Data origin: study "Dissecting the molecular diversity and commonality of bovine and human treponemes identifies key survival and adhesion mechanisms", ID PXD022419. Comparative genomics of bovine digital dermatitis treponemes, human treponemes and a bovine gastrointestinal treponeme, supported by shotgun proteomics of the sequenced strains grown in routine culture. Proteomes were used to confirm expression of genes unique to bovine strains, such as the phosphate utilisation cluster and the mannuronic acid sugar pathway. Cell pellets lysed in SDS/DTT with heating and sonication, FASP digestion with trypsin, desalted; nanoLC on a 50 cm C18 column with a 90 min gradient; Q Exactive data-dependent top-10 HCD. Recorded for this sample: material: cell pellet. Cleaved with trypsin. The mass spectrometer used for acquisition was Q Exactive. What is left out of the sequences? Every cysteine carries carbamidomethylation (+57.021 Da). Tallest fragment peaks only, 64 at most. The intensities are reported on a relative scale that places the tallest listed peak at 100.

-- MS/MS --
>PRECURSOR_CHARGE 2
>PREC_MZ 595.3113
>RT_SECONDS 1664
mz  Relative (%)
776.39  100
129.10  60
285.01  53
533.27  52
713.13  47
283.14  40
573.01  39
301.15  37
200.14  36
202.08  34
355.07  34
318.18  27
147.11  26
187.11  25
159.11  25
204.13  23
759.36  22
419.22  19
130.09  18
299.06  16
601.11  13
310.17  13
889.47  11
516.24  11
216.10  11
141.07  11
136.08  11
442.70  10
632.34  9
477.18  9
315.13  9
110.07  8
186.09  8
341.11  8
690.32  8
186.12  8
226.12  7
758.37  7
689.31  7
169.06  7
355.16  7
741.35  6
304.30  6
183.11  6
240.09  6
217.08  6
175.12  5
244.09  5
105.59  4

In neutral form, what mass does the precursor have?
Using (m/z − 1.00728) × 2, the mass is 1188.608 Da.

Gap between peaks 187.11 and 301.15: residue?
The gap is 114.04, which matches asparagine (N), residue mass 114.04.

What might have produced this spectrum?
VSNLGSVNTNGK [99%]

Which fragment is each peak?
147.11 -> y1 | 204.13 -> y2 | 318.18 -> y3 | 419.22 -> y4 | 533.27 -> y5 | 632.34 -> y6 | 776.39 -> y8 | 889.47 -> y9 | 187.11 -> b2 | 301.15 -> b3 | 129.10 -> y1-18 | 130.09 -> y1-17 | 186.12 -> y2-18 | 516.24 -> y5-17 | 759.36 -> y8-17 | 283.14 -> b3-18 | 159.11 -> a2 | 202.08 -> int. SN | 216.10 -> int. NT